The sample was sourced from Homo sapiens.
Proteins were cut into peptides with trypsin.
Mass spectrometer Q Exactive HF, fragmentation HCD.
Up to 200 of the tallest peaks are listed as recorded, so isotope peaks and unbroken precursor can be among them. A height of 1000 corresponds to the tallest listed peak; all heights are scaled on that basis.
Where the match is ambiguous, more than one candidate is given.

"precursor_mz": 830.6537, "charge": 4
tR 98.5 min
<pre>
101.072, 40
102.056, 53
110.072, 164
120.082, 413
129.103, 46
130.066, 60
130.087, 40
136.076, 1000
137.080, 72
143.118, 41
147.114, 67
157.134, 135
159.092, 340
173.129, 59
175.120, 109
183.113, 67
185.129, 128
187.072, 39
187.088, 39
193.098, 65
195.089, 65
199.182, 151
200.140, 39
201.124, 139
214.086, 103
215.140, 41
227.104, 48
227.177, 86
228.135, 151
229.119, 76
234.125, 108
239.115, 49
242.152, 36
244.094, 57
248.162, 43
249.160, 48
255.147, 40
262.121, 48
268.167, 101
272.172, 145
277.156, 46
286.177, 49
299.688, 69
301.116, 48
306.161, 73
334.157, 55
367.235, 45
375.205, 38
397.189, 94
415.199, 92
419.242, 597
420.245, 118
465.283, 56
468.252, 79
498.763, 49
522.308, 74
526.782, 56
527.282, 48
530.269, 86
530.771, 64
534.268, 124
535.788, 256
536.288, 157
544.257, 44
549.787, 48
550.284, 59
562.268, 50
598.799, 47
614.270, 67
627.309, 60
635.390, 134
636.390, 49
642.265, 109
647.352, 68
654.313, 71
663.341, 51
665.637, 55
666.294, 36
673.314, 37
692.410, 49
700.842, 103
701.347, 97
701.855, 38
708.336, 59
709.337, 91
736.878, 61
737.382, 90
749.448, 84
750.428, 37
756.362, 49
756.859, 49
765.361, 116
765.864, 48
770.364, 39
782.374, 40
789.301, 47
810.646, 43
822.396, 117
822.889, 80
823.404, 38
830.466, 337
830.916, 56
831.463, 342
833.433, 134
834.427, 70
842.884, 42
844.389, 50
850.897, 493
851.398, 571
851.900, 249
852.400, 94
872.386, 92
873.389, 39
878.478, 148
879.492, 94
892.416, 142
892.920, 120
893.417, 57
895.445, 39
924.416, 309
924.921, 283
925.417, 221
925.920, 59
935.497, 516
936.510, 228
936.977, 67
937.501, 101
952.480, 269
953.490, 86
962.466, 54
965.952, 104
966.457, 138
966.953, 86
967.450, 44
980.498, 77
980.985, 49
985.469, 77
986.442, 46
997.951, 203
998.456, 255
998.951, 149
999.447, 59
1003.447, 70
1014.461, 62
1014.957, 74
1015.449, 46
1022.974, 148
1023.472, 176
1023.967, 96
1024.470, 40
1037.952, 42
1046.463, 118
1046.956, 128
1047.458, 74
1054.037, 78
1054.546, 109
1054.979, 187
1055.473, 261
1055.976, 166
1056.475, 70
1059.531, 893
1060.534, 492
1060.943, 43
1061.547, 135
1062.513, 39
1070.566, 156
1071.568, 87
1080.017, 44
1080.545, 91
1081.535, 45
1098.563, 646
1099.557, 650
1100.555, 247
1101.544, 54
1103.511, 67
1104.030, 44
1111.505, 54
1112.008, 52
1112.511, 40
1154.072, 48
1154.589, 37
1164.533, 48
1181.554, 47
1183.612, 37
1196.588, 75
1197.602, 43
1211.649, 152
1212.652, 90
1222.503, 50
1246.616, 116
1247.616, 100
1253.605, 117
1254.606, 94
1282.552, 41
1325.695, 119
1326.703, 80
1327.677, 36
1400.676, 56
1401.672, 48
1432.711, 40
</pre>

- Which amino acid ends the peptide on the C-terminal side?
  The residue is arginine (R).

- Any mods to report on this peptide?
  Yes. To report: oxidation on M15.

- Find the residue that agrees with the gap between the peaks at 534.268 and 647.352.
  Observed difference: 113.084. Matching residue: leucine or isoleucine (L/I). Residue mass: 113.084.

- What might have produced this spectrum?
  LITHGLGGEGYLNFM(ox)GNEFGHPEWLDFPR
Probability: 99%

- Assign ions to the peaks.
  136.076 Imm-Y, 1059.531 y8, 1098.563 b11, 419.242 y3, 851.398 y14^2+i, 935.497 b10, 850.897 y14^2, 1060.534 y8+i, 120.082 Imm-F, 159.092 Imm-W, 924.416 y15^2, 924.921 y15^2+i, 1055.473 y17^2+i, 998.456 y16^2+i, 851.900 y14^2+2i, 925.417 y15^2+2i, 997.951 y16^2, 1054.979 y17^2, 1023.472 y17-64^2+i, 1055.976 y17^2+2i, 110.072 Imm-H, 1070.566 a11, 1211.649 b12, 228.135 int(LN), 199.182 a2, 998.951 y16^2+2i, 878.478 b9, 1022.974 y17-64^2, 272.172 y2, 892.416 y15-64^2, 966.457 y16-64^2+i, 635.390 b6, 833.433 y6, 1046.956 y17-17^2+i, 534.268 y4, 892.920 y15-64^2+i, 1325.695 b13, 420.245 y3+i, 1046.463 y17-17^2, 822.396 y13^2, 1253.605 y10, 765.361 y12^2, 175.120 y1, 234.125 int(NF-28), 965.952 y16-64^2, 700.842 y11^2, 701.347 y11^2+i, 1023.967 y17-64^2+2i, 852.400 y14^2+3i, 1254.606 y10+i, 1080.545 b11-18, 737.382 b14^2+i, 1212.652 b12+i, 1071.568 a11+i, 530.269 y8^2, 227.177 b2, 966.953 y16-64^2+2i, 1326.703 b13+i, 468.252 b10^2, 1196.588 y9, 1047.458 y17-17^2+2i, 522.308 b5, 137.080 Imm-Y+i, 1056.475 y17^2+3i, 647.352 y5, 195.089 int(HG), 530.771 y8^2+i, 736.878 b14^2, 627.309 y10^2, 925.920 y15^2+3i, 999.447 y16^2+3i, 550.284 b11^2+i, 893.417 y15-64^2+2i, 244.094 int(NE), 1400.676 y11, 465.283 b4, 665.637 y16^3, 962.466 y7, 1111.505 y18^2, 102.056 Imm-E, 1112.008 y18^2+i, 663.341 b13^2, 756.859 y12-18^2+i, 756.362 y12-18^2, 692.410 b7, 239.115 int(TH), 636.390 b6+i, 227.104 int(PE), 765.864 y12^2+i, 549.787 b11^2, 1401.672 y11+i, 249.160 int(YL-28), 262.121 int(NF), 301.116 int(GNE), 598.799 y9^2, 277.156 int(YL), 967.450 y16-64^2+3i, 215.140 int(IT), 1024.470 y17-64^2+3i, 255.147 y2-17, 1112.511 y18^2+2i, 200.140 int(LN-28), 187.072 int(GE), 375.205 int(LNF)
Another precursor seems to contribute: EVWFFGLQYQDTK (2+), giving 147.114 y1, 229.119 b2, 248.162 y2, 415.199 b3, 562.268 b4, 654.313 y5, 709.337 b5, 782.374 y6, 952.480 y8, 1246.616 y10